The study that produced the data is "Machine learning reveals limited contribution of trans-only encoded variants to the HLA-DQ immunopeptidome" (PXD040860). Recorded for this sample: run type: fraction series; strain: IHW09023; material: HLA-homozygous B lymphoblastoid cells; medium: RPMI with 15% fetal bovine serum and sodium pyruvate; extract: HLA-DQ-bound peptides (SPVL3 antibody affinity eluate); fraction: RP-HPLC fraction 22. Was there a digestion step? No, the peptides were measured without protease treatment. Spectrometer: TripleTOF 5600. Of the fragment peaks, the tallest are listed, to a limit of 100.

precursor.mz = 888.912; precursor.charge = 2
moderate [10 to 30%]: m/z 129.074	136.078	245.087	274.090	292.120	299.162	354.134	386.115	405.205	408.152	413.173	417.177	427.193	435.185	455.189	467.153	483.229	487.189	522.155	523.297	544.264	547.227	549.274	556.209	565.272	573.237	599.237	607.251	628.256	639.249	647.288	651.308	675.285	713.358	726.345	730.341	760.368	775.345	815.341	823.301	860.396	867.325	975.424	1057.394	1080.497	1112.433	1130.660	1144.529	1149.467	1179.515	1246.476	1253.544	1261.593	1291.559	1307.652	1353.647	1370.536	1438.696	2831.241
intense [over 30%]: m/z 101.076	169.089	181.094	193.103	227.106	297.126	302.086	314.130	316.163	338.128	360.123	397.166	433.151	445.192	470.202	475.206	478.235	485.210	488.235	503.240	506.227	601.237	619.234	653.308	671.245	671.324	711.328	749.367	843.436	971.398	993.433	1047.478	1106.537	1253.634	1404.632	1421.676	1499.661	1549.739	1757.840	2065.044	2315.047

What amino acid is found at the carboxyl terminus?
Leucine or isoleucine (L/I).

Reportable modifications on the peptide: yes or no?
No, nothing to report.

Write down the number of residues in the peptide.
The peptide has 15 residues.

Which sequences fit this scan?
EPEPAFIDEDKMDQL
Probability correct: 99%
Not ruled out: nothing close

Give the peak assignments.
506.227 y4; 749.367 y6 +DK; 993.433 y8 +DE; 1106.537 y9 +I; 1253.544 y10 +F; 1421.676 y12 +PA; 711.328 y12++; 227.106 b2 +EP; 671.324 b6; 488.235 y4-H2O; 860.396 y7-H2O; 975.424 y8-H2O; 1307.652 y11-NH3; 1404.632 y12-NH3; 338.128 b3-H2O; 435.185 b4-H2O; 653.308 b6-H2O; 1499.661 b13-H2O; 503.240 int. KMDQ

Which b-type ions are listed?
b2 and b6.

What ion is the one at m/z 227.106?
m/z 227.106 represents b2, namely the first 2 residues (EP), charge 1+.

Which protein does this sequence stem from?
Signal transducing adapter molecule 1 (STAM, Q92783), residues 296 to 310.